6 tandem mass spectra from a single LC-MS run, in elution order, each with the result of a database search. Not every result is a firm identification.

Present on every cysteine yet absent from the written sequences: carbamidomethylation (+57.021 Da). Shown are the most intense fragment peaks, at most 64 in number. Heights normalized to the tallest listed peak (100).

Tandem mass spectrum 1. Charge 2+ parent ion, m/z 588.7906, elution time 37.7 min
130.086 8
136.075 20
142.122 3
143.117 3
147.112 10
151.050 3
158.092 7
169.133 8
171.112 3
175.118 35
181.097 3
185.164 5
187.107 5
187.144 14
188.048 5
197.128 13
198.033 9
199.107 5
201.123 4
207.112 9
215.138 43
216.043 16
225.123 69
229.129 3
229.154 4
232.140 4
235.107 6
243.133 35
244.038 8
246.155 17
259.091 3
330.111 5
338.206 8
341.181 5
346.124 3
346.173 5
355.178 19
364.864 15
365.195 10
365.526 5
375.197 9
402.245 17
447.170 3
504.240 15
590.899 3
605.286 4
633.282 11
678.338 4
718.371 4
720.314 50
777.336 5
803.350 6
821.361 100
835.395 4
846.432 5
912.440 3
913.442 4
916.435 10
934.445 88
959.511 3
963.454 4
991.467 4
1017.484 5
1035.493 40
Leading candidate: (ac)-VTLTSEEEAR (very strong, 99%)
Modifications: acetylation on the N-terminus; Theoretical neutral mass: 1175.5670 Da; Organism: Homo sapiens; Precursor neutral mass: 1175.567 Da
Assignments:
y1-NH3: 158.09
y1: 175.12
a2: 215.14
b2-H2O: 225.12
y2-NH3: 229.13
b2: 243.13
y2: 246.16
internal EE: 259.09
b3-H2O: 338.21
internal SEE: 346.12
y3: 375.20
internal TSEE: 447.17
y4: 504.24
y5: 633.28
y6: 720.31
y7-H2O: 803.35
y7: 821.36
y8-H2O: 916.44
y8: 934.45
y9-H2O: 1017.48
y9: 1035.49

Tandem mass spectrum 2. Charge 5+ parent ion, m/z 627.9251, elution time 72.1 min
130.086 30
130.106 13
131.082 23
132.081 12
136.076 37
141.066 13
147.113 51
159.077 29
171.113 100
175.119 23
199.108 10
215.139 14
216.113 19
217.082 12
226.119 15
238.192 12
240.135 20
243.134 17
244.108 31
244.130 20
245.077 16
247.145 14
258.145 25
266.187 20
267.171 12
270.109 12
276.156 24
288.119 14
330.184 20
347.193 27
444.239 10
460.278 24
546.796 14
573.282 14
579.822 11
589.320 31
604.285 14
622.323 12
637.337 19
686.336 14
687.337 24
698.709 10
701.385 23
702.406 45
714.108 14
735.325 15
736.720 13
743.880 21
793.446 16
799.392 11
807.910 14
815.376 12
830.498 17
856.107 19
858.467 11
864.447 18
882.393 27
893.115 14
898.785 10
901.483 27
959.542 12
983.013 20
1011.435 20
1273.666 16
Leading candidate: (ac)-LKGTEDELDKYSEALKDAQEKLELAEK (very strong, 99%)
Modifications: acetylation on the N-terminus; Theoretical neutral mass: 3134.5871 Da; Precursor neutral mass: 3134.589 Da
Assignments:
y1-NH3: 130.09
internal GT-CO: 131.08
imm. Y: 136.08
internal GT-H2O: 141.07
y1: 147.11
internal GT: 159.08
b3 2+: 171.11
internal EL-CO: 215.14
internal SE: 217.08
internal EL: 243.13
internal DK: 244.13
internal ED: 245.08
y2-H2O: 258.15
b2-H2O: 266.19
b2-NH3: 267.17
internal GTE-H2O: 270.11
y2: 276.16
internal GTE: 288.12
y3: 347.19
y4: 460.28
y10 2+: 579.82
y5: 589.32
y11 2+: 637.34
b6: 686.34
y12 2+: 701.39
y6: 702.41
y19 3+: 736.72
y14 2+: 793.45
b7: 815.38
y7: 830.50
y23 3+: 898.79
y16 2+: 901.48
y8: 959.54
y17 2+: 983.01
y11: 1273.67

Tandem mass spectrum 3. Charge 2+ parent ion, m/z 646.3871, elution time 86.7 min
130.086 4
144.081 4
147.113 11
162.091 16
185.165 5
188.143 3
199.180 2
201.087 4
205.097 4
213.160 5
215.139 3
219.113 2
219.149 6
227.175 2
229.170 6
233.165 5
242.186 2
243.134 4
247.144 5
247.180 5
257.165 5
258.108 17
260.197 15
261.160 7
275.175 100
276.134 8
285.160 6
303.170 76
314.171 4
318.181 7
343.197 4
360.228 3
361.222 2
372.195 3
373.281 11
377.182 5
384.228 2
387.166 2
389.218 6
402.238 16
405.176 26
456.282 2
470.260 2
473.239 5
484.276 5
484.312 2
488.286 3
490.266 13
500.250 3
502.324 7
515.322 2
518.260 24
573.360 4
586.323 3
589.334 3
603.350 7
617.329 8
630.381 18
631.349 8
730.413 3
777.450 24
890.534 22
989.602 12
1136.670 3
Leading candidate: (ac)-LFVLFGAEILK (very strong, 99%)
Modifications: acetylation on the N-terminus; Theoretical neutral mass: 1290.7588 Da; Organism: Homo sapiens; Precursor neutral mass: 1290.760 Da
Assignments:
y1-NH3: 130.09
y1: 147.11
internal VL-CO: 185.17
internal IL-CO: 199.18
internal AE: 201.09
internal FG: 205.10
internal VL: 213.16
internal EI-CO: 215.14
internal FV-CO: 219.15
internal IL: 227.18
internal LF-CO: 233.17
y2-H2O: 242.19
internal EI: 243.13
internal FV: 247.14
internal GAE: 258.11
y2: 260.20
internal LF: 261.16
a2: 275.18
internal FGA: 276.13
b2-H2O: 285.16
b2: 303.17
internal AEI: 314.17
internal LFG: 318.18
internal FVL: 360.23
y3: 373.28
b3-H2O: 384.23
internal LFGA: 389.22
b3: 402.24
internal FGAE: 405.18
y4-H2O: 484.31
y4: 502.32
b4: 515.32
y5: 573.36
y6: 630.38
y7: 777.45
y8: 890.53
y9: 989.60
y10: 1136.67

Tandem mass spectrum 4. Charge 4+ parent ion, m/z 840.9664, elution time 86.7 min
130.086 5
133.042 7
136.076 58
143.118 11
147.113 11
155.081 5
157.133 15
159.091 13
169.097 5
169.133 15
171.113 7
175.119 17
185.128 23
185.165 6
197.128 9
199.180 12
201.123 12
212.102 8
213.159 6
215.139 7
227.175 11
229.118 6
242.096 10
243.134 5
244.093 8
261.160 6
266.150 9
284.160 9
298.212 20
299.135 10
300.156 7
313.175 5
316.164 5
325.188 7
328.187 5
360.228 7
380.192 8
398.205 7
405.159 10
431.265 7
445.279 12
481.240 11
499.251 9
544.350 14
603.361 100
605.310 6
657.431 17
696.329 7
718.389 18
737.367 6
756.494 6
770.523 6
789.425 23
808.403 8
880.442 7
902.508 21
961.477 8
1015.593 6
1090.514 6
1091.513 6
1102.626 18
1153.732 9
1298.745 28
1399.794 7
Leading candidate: ALLFVILCPVGAYFPGGSVTPVSLLADPAFIR (strong, 90%)
Modifications: only the fixed ones; Theoretical neutral mass: 3359.8356 Da; Organism: Homo sapiens; Precursor neutral mass: 3359.836 Da
Assignments:
imm. C(cam): 133.04
imm. Y: 136.08
internal PG: 155.08
a2: 157.13
internal PA: 169.10
internal PV-CO: 169.13
y1: 175.12
b2: 185.13
internal VI-CO: 185.17
internal PV: 197.13
internal LL-CO: 199.18
internal VT: 201.12
internal PGG: 212.10
internal VI: 213.16
internal LL: 227.18
internal LF: 261.16
internal PVS-H2O: 266.15
internal PVS: 284.16
b3: 298.21
internal PGGS: 299.14
internal LAD: 300.16
internal PAF: 316.16
internal PVGA: 325.19
internal LFV: 360.23
internal PGGSV: 398.21
b4: 445.28
internal PGGSVT: 499.25
b5: 544.35
y5: 603.36
b6: 657.43
y6: 718.39
b7: 770.52
y7: 789.43
y8: 902.51
y9: 1015.59
y10: 1102.63
y12: 1298.75
y13: 1399.79

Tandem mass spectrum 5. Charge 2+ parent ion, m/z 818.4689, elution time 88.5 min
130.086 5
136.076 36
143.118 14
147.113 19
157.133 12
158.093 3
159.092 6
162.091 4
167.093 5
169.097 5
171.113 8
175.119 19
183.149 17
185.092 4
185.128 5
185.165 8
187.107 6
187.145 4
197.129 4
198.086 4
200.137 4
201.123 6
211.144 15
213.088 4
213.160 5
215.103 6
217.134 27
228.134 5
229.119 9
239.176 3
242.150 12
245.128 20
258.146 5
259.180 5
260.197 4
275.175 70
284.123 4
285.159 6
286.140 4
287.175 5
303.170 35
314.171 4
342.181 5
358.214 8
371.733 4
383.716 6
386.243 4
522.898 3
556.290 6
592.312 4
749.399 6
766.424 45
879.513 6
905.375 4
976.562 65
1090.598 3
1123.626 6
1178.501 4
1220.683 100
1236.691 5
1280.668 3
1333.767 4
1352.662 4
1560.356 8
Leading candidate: (ac)-LFLPFPLPLFAYR (very strong, 99%)
Modifications: acetylation on the N-terminus; Theoretical neutral mass: 1634.9225 Da; Organism: Homo sapiens; Precursor neutral mass: 1634.923 Da
Assignments:
imm. Y: 136.08
y1-NH3: 158.09
y1: 175.12
internal LP-CO: 183.15
internal LP: 211.14
internal PF-CO: 217.13
internal PF: 245.13
a2: 275.18
b2-H2O: 285.16
b2: 303.17
internal PFP: 342.18
internal FLP: 358.21
y6 2+: 383.72
y4: 556.29
internal PLFAY: 592.31
y6-NH3: 749.40
y6: 766.42
y7: 879.51
y8: 976.56
y9: 1123.63
y10: 1220.68
y11: 1333.77

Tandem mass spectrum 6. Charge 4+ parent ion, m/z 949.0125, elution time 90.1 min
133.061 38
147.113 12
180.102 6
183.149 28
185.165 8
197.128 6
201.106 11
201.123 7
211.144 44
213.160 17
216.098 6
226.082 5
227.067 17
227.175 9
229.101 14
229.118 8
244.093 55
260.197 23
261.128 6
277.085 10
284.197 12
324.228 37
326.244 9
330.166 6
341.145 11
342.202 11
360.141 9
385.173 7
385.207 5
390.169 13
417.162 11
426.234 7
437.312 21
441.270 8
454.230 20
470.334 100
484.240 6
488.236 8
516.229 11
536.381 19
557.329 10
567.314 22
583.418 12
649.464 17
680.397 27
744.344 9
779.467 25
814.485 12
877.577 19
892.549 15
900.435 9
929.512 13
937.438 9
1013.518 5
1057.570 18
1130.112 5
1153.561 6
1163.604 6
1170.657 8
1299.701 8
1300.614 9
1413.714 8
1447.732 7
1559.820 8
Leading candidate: DQPIILVLLDITPMMGVLDGVLM(ox)ELQDCALPLLK (weak, 50%); DQPIILVLLDITPMM(ox)GVLDGVLMELQDCALPLLK (very weak, 25%); DQPIILVLLDITPM(ox)MGVLDGVLMELQDCALPLLK (very weak, 25%)
Same sequence; the site is what is uncertain.
Organism: Homo sapiens; Precursor neutral mass: 3792.021 Da
Assignments (top candidate):
y1: 147.11
internal PI-CO: 183.15
internal LV-CO: 185.17
internal PM-CO: 201.11
internal LD-CO: 201.12
internal PI: 211.14
internal LV: 213.16
a2: 216.10
b2-H2O: 226.08
b2-NH3: 227.07
internal II: 227.18
internal PM: 229.10
internal LD: 229.12
b2: 244.09
y2: 260.20
internal LM(ox): 261.13
internal M(ox)E: 277.09
internal PII: 324.23
internal ILV: 326.24
internal DIT: 330.17
b3: 341.15
internal LLD: 342.20
internal PMM: 360.14
internal GVLD: 385.21
internal LM(ox)E: 390.17
internal PMMG: 417.16
a4: 426.23
internal PIIL: 437.31
internal VLLD: 441.27
b4: 454.23
y4: 470.33
internal PMMGV: 516.23
internal PIILV: 536.38
b5: 567.31
y5: 583.42
internal PIILVL: 649.46
b6: 680.40
b7: 779.47
y7: 814.49
b8: 892.55
y8: 929.51
y9: 1057.57
y10: 1170.66
y11: 1299.70
y13: 1559.82

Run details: Species sampled: Homo sapiens. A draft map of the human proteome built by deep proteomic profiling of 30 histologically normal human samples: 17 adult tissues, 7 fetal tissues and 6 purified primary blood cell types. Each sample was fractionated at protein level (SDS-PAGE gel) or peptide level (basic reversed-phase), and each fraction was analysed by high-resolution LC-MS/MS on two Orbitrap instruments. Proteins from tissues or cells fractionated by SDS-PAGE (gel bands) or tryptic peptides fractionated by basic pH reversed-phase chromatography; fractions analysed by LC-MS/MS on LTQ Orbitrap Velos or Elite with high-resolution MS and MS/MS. Experimental condition: clinical group: histologically normal; time: fetal; material: heart; extract: SDS-PAGE gel protein fractionation; method: gel fractionation, LTQ Orbitrap Velos; fraction: 18. Digestion protease: trypsin. Note that fragmentation was by HCD.